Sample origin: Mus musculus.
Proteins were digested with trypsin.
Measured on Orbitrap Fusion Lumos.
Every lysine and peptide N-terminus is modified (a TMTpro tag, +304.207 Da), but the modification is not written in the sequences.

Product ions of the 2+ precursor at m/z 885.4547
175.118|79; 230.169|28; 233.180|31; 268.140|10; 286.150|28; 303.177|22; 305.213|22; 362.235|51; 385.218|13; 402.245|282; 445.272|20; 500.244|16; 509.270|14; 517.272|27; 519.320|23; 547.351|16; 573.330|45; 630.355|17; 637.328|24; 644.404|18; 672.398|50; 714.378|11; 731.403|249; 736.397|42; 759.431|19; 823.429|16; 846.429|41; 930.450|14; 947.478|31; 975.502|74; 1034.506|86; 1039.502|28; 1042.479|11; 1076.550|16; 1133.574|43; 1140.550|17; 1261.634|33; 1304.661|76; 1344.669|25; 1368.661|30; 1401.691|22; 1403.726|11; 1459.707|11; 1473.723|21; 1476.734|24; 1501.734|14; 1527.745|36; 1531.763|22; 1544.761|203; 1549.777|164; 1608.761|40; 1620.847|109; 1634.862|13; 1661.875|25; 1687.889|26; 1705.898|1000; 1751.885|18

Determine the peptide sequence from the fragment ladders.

The neutral mass is 1768.895 Da for the 2+ precursor at m/z 885.4547.

Reading from the C-terminal end, the y series starts at water plus a proton (19.018):
y1 175.118: +156.100 = R
y2 303.177: +128.059 = Q
y3 402.245: +99.068 = V
y4 517.272: +115.027 = D
y5 630.355: +113.083 = L/I
y6 731.403: +101.048 = T
y7 846.429: +115.026 = D
y8 947.478: +101.049 = T
y9 1034.506: +87.028 = S
y10 1133.574: +99.068 = V
y11 1261.634: +128.060 = Q
Whole peptide (MH+) minus the last y ion: 508.27 = maybe C + T, or G + M(+15.99), after taking off the terminal +304.21; order not shown

Start at 1.007 (a proton) and follow the b series from the N-terminus:
b1 362.235: +361.228 = G with the terminal +304.21
b2 509.270: +147.035 = M(+15.99)
b3 637.328: +128.058 = Q
b4 736.397: +99.069 = V
b5 823.429: +87.032 = S
b7 1039.502: +216.073 = maybe D + T, or E + S; order not shown
b8 1140.550: +101.048 = T
b10 1368.661: +228.111 = maybe D + L/I, or E + V, or M + P; order not shown
Taking water and the last b ion from MH+ leaves 383.23 = a gap, not read here

Matched peptide: GM[Oxidation]QVSTDTLDVQR. Calculated mass: 1768.895 Da. Telling L from I takes more than these masses.

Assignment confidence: confident, 99%
Peak assignments: 175.118: y1, 303.177: y2, 402.245: y3, 517.272: y4, 630.355: y5, 731.403: y6, 846.429: y7, 947.478: y8, 1034.506: y9, 1133.574: y10, 1261.634: y11, 362.235: b1, 509.270: b2, 637.328: b3, 736.397: b4, 823.429: b5, 1039.502: b7, 1140.550: b8, 1368.661: b10, 286.150: y2-NH3, 385.218: y3-NH3, 500.244: y4-NH3, 714.378: y6-NH3, 930.450: y8-NH3, 1344.669: y12-CH4SO, 445.272: b2-CH4SO, 573.330: b3-CH4SO, 672.398: b4-CH4SO, 759.431: b5-CH4SO, 975.502: b7-CH4SO, 1076.550: b8-CH4SO, 1304.661: b10-CH4SO, 1403.726: b11-CH4SO, 305.213: whole tag